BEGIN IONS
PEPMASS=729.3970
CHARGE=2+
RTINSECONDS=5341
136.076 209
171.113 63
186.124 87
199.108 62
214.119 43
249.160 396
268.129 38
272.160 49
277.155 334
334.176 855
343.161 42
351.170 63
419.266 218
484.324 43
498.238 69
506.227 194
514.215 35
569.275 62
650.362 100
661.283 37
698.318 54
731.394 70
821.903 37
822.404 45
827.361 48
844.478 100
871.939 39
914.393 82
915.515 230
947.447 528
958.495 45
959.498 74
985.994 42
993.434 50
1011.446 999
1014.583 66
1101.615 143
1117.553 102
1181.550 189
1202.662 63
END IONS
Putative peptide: GTPTSVALEDLNLK
ID confidence: near certain, 99%
Close rivals: none close
Monoisotopic mass: 1456.7773 Da; Explained intensity: 13%; Bonds covered: 7 of 13; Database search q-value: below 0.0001; Measured neutral mass: 1456.779 Da
Identified fragments:
m/z 650.362: y12++
m/z 731.394: y6
m/z 844.478: y7
m/z 915.515: y8
m/z 1014.583: y9
m/z 1101.615: y10
m/z 1202.662: y11
Probable second peptide in the scan: YLGLPSEEAFM(+15.99)GK, charge 2, m/z 729.35; its peaks: b2 277.155, b3 334.176, y3 351.170, y4 498.238, y5 569.275, y6 698.318, y7 827.361, y8 914.393, y9 1011.446, y11 1181.550

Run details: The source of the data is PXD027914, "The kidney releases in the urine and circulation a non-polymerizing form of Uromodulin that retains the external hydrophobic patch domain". Sample conditions: organism: Homo sapiens; method: Orbitrap Fusion Lumos, trypsin digest, EThcD. The protein sample was treated with trypsin for digestion. Peptide fragmentation: HCD.